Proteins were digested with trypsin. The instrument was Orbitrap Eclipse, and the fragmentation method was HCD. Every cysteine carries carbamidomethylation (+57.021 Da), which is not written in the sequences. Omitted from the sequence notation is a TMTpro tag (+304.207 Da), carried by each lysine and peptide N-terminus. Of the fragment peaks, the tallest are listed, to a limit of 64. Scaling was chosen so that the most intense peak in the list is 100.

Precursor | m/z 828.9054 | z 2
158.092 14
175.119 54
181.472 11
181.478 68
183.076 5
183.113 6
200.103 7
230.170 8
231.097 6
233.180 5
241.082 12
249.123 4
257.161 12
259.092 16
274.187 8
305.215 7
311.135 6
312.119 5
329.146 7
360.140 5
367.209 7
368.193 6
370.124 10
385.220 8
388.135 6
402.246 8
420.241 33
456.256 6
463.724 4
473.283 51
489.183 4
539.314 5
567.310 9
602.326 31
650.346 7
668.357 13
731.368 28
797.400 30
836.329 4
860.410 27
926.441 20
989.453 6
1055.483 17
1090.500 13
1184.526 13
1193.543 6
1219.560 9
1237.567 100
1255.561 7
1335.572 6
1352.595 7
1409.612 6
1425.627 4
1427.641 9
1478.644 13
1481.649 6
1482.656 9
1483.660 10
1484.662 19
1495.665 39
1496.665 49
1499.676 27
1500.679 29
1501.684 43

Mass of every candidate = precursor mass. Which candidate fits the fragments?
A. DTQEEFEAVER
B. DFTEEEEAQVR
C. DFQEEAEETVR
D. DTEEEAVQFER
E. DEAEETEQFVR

Best fit: B
Number of matched b and y ions: 3 for A, 18 for B, 6 for C, 3 for D and 4 for E.

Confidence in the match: 99%
Fragment annotation: 175.119 [y1], 274.187 [y2], 402.246 [y3], 473.283 [y4], 602.326 [y5], 731.368 [y6], 860.410 [y7], 989.453 [y8], 1090.500 [y9], 1237.567 [y10], 420.241 [b1], 567.310 [b2], 668.357 [b3], 797.400 [b4], 926.441 [b5], 1055.483 [b6], 1184.526 [b7], 1255.561 [b8], 158.092 [y1-NH3], 257.161 [y2-NH3], 385.220 [y3-NH3], 456.256 [y4-NH3], 1219.560 [y10-H2O], 650.346 [b3-H2O], 539.314 [a2], 200.103 [AQ internal], 231.097 [TE internal], 241.082 [EE-H2O internal], 249.123 [FT internal], 259.092 [EE internal], 311.135 [EAQ-H2O internal], 329.146 [EAQ internal], 360.140 [TEE internal], 370.124 [EEE-H2O internal], 388.135 [EEE internal], 489.183 [TEEE internal], 305.215 [cleaved tag]